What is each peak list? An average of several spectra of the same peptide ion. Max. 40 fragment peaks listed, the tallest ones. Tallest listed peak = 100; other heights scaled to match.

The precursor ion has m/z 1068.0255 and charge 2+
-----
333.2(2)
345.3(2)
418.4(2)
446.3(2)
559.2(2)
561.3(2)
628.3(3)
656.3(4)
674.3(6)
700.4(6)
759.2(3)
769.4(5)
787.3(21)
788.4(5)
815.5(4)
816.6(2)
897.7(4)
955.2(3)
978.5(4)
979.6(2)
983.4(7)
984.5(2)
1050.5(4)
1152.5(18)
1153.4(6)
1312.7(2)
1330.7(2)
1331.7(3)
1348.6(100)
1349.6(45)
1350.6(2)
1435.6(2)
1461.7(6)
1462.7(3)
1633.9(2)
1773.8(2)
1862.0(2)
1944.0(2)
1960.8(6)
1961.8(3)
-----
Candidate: ILDC[Carbamidomethyl]GDIPVSSYDNQLAVR, high
PTMs: carbamidomethylation on C4; Formula: C91H147N25O32S; Matched intensity: 91%; Cleavages seen: 11 of 18; Protein: Putative agmatinase 2 (SPBC8E4.03, O42887); Protein positions: 143-161
Fragment matches:
* 345.3 = y3
* 700.4 = y6
* 815.5 = y7
* 978.5 = y8
* 1152.5 = y10
* 1348.6 = y12
* 1461.7 = y13
* 1633.9 = y15
* 559.2 = b5
* 674.3 = b6
* 787.3 = b7
* 983.4 = b9
* 1435.6 = b13
* 1862.0 = b17
* 1960.8 = b18
* 1330.7 = y12-H2O
* 1331.7 = y12-NH3
* 656.3 = b6-H2O
* 769.4 = b7-H2O
* 1773.8 = b16-NH3
* 759.2 = a7
* 788.4 = b7 M+1
* 816.6 = y7 M+1
* 979.6 = y8 M+1
* 984.5 = b9 M+1
* 1153.4 = y10 M+1
* 1349.6 = y12 M+1
* 1462.7 = y13 M+1
* 1961.8 = b18 M+1

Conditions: The sample comes from Schizosaccharomyces pombe. Method used for fragmentation: CID. Fragment m/z values are accurate only to about 0.5.